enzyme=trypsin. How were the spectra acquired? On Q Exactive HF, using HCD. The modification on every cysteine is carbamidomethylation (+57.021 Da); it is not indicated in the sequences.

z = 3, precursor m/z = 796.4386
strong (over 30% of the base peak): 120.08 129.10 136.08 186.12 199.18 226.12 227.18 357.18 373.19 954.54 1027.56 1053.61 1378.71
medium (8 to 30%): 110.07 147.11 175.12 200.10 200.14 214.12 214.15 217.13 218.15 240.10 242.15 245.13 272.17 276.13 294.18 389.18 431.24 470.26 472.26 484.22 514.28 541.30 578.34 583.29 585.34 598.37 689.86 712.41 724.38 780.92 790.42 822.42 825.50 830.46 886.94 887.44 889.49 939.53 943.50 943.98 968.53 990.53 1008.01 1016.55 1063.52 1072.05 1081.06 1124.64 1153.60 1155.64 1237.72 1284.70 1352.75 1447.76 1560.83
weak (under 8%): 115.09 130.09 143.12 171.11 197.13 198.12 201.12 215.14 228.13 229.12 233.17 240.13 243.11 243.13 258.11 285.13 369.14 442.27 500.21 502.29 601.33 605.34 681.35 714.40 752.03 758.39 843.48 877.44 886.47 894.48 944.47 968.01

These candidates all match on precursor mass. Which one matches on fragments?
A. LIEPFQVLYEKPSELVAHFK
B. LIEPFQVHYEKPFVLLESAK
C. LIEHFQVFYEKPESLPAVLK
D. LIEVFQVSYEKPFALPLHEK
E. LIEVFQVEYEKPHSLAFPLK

Select A (LIEPFQVLYEKPSELVAHFK). For the b and y ions, the match counts are 20 for A, 11 for B, 4 for C, 5 for D and 6 for E.

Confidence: 0.99
Peak assignments:
* 110.07 = immonium H
* 120.08 = immonium F
* 129.10 = y1-18
* 130.09 = y1-17
* 136.08 = immonium Y
* 147.11 = y1
* 199.18 = a2
* 227.18 = b2
* 294.18 = y2
* 373.19 = int. PFQ
* 431.24 = y3
* 514.28 = y9^2
* 578.34 = y10^2
* 585.34 = int. PFQVL
* 601.33 = y5
* 724.38 = y12^2
* 780.92 = y13^2
* 790.42 = parent-18^3
* 830.46 = y14^2
* 843.48 = y7
* 894.48 = y15^2
* 968.01 = y16^2
* 1016.55 = y17^2
* 1027.56 = y9
* 1072.05 = y18-18^2
* 1081.06 = y18^2
* 1155.64 = y10
* 1284.70 = y11
* 1447.76 = y12
* 1560.83 = y13